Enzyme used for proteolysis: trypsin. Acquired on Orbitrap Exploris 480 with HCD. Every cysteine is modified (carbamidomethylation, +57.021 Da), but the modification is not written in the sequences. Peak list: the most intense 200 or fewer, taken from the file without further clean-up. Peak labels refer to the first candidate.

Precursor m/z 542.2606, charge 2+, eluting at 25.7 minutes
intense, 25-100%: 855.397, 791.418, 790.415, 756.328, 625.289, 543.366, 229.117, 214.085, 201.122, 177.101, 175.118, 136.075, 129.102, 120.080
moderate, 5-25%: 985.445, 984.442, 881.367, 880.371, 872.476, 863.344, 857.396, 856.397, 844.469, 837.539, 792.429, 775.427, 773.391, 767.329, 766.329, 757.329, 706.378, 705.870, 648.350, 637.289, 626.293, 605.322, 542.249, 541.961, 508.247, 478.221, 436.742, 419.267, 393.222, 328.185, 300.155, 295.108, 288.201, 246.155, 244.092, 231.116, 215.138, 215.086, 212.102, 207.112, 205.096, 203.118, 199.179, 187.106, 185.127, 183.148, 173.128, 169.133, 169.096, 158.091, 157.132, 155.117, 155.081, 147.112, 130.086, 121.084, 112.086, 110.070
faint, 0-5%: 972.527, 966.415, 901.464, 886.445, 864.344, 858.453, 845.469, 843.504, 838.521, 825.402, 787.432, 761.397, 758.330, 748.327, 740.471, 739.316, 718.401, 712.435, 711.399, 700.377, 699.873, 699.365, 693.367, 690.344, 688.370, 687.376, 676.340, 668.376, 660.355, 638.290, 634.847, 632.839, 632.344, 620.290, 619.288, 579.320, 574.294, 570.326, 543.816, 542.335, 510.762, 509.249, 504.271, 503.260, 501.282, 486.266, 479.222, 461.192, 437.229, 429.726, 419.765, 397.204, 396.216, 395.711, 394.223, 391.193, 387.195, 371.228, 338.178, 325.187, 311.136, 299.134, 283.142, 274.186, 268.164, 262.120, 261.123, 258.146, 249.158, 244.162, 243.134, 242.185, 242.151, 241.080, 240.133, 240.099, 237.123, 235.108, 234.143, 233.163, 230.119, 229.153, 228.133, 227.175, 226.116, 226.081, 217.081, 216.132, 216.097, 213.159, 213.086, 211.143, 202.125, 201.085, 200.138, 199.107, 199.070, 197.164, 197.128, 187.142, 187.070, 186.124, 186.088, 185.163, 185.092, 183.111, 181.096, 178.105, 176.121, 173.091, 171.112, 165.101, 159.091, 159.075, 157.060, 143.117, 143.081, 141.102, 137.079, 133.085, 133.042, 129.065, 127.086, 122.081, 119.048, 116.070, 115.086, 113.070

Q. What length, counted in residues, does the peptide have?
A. Residue count: 9.

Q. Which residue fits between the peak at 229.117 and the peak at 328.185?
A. Between the peaks lies a gap of 99.068, matching valine (V), for which the residue mass is 99.068.

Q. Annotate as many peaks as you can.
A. 112.086 (imm. R-NH3), 120.080 (imm. F), 121.084 (imm. F 13C), 158.091 (y1-NH3), 175.118 (y1), 176.121 (y1 13C), 201.122 (a2), 202.125 (a2 13C), 229.117 (b2), 230.119 (b2 13C), 328.185 (b3), 391.193 (y3), 461.192 (y4-NH3), 478.221 (y4), 479.222 (y4 13C), 625.289 (y5), 626.293 (y5 13C), 756.328 (y6), 757.329 (y6 13C), 758.330 (y6 13C2), 855.397 (y7), 856.397 (y7 13C), 857.396 (y7 13C2), 984.442 (y8), 985.445 (y8 13C)

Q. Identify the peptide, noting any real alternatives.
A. VEVMFSSER (prob. 0.99)
Further peaks fit a co-eluting peptide: GFNEEDFAR/2 at m/z 542.74, with 205.096 (b2), 246.155 (y2), 393.222 (y3), 508.247 (y4), 637.289 (y5), 766.329 (y6), 880.371 (y7)